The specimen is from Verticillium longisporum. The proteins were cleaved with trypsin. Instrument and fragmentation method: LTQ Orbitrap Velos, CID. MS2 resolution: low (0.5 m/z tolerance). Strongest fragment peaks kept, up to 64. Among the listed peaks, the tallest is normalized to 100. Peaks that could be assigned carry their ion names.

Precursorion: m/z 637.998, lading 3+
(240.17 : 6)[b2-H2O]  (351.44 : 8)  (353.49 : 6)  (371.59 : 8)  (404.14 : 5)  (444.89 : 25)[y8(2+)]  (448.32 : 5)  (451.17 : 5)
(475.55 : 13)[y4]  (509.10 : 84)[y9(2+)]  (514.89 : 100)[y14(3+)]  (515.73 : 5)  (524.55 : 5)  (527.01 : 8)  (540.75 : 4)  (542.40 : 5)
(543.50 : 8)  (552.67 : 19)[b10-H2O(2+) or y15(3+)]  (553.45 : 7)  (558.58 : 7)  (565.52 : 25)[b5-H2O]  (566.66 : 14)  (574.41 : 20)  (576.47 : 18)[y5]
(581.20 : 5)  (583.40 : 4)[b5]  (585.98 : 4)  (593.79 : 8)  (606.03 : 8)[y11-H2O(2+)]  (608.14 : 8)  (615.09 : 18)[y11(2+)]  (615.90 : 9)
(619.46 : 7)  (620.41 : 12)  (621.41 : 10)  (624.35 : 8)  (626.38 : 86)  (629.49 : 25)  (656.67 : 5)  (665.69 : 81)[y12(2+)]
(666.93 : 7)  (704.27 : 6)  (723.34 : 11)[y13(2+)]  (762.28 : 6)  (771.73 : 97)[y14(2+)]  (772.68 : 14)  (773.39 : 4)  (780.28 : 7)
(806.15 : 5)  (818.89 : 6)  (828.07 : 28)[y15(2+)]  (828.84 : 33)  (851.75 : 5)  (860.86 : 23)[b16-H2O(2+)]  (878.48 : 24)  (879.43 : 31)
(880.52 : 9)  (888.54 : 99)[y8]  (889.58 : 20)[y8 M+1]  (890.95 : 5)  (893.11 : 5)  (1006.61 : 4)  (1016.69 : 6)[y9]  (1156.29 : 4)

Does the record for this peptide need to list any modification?
Nope.

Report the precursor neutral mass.
(m/z − 1.00728) × 3 = 1910.972 Da.

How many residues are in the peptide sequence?
Length: 17 residues.

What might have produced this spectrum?
QELPDTLVKPSQTANDR (very high)

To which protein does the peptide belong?
Uncharacterized protein (HYQ45_017795, A0A8I2Z3T7), residues 199 to 215.